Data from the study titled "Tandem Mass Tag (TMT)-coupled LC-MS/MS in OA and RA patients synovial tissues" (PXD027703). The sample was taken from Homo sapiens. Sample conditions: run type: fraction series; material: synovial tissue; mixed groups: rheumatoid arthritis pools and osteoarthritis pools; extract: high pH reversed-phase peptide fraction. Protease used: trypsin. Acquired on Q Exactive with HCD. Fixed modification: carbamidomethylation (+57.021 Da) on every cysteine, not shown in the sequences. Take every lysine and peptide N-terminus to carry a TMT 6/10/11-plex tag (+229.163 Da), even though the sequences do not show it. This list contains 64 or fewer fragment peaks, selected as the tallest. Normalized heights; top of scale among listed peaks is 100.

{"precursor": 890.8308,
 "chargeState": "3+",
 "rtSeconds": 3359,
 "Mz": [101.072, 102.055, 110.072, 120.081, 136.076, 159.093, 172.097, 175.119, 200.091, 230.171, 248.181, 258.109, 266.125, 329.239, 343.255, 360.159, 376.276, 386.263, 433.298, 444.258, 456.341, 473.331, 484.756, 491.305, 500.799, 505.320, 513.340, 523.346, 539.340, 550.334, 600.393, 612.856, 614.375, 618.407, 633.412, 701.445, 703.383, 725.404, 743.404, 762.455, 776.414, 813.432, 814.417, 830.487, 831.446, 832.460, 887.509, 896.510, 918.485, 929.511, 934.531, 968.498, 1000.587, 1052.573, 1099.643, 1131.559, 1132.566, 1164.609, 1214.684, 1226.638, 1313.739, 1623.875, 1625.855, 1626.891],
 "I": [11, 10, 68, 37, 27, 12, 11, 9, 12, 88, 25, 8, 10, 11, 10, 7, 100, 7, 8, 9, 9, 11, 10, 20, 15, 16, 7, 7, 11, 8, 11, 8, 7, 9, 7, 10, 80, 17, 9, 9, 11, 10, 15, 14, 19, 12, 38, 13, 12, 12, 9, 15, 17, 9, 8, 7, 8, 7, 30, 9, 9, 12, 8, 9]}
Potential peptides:
#1 VTGLTEGLVDVILYHQPDDK (very strong, 99%)
Modifications: only the fixed ones | Elemental formula: C115[13C]8H198N26[15N]2O37 | Bond coverage: 15 of 19 | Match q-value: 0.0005 | Source protein: Isoform 2 of Heterogeneous nuclear ribonucleoprotein R (HNRNPR, O43390-2) | Protein positions: 269-288 | Organism: Homo sapiens | Order not shown by the fragments: T2-L4, P17-D18
Interpreted peaks:
  376.276 y1
  230.171 cleaved tag
  703.383 y4
  110.072 immonium H
  887.509 b7
  1214.684 b10
  136.076 immonium Y
  491.305 y2
  831.446 y5
  1000.587 b8
  968.498 y6
  814.417 y5-NH3
  830.487 b6
  101.072 immonium Q
  329.239 b1
  600.393 b4
  484.756 y6²⁺
  701.445 b5
  102.055 immonium E
  266.125 int HQ
  813.432 y5-H2O
  1226.638 y8-H2O
  1313.739 b11
  1099.643 b9
  1132.566 y7 13C
  1131.559 y7